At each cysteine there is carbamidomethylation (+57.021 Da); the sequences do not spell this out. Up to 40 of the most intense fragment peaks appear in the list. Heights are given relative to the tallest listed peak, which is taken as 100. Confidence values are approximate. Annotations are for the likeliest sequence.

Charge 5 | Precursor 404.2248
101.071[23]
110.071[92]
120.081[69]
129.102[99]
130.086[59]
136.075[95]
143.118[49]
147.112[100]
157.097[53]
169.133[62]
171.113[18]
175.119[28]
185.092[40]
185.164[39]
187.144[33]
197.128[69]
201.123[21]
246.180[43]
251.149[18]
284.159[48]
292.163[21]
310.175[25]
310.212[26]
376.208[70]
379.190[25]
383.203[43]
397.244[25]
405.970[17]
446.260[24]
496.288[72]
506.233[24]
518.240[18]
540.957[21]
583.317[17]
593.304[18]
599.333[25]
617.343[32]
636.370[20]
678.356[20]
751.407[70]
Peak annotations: 101.071 imm(Q) | 110.071 imm(H) | 129.102 y1-H2O | 130.086 y1-NH3 | 147.112 y1 | 157.097 a2 | 169.133 int(PV-CO) | 185.092 b2 | 197.128 int(PV) | 246.180 y2 | 251.149 int(HL) | 284.159 b3 | 292.163 y5^2 | 310.212 int(PVL) | 376.208 y7^2 | 397.244 b4 | 446.260 y4 | 506.233 int(PAHAE) | 540.957 y15^3 | 583.317 y5 | 751.407 y7
Proposed sequence: SPVLPSGHHLQIPAHAEVK, very likely
PTMs: none; Elemental formula: C91H145N27O25; Calculated mass: 2016.0905 Da; Mass error: -1.4 ppm; Bond coverage: 8 of 18; Residues the ladder does not order: S1-P2, P5-I12, P13-A14, A16-E17

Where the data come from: Species: Homo sapiens. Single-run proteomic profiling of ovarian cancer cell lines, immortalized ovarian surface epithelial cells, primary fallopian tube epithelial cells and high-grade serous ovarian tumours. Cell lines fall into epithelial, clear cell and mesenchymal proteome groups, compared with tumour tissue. The sample: material: cell line; strain: TYKNUCP. The peptides come from proteins digested with trypsin. For these spectra the fragmentation method was HCD.